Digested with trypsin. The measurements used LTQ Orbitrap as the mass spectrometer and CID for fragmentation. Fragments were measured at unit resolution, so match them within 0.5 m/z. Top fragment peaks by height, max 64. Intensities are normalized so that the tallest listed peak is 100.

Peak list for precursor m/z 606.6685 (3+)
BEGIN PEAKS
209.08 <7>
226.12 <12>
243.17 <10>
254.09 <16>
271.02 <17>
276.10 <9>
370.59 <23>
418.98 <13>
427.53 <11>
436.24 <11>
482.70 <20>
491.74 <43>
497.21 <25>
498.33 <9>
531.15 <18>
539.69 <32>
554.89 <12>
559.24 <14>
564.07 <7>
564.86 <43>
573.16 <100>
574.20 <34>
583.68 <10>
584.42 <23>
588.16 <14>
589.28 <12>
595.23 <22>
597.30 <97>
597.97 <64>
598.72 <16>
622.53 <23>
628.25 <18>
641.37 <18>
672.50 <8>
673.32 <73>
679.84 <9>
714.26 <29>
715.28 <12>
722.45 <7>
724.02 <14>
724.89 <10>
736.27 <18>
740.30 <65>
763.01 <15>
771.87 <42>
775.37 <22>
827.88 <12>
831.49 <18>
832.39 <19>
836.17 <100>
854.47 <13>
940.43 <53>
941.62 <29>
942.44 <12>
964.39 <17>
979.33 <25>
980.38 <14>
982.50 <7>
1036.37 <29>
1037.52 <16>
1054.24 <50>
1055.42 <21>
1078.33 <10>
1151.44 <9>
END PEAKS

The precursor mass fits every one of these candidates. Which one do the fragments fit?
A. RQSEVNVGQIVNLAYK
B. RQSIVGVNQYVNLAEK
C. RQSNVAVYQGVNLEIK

It is B, RQSIVGVNQYVNLAEK. Tally of matched b and y ions: 4 for A, 26 for B and 5 for C.

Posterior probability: 99%
Assigned peaks: 243.17: b4(2+) | 276.10: y2 | 370.59: b7(2+) | 427.53: b8(2+) | 482.70: y8(2+) or b9-H2O(2+) | 491.74: b9(2+) | 539.69: y9(2+) | 564.07: b10-H2O(2+) | 573.16: b10(2+) | 574.20: y5 | 641.37: b6 | 673.32: y6 | 679.84: b12(2+) | 722.45: b7-H2O | 724.02: y13(2+) | 736.27: b13(2+) | 740.30: b7 | 763.01: b14-H2O(2+) | 771.87: b14(2+) | 831.49: y15(2+) | 836.17: b15(2+) or y7 | 854.47: b8 | 964.39: y8 | 982.50: b9 | 1078.33: y9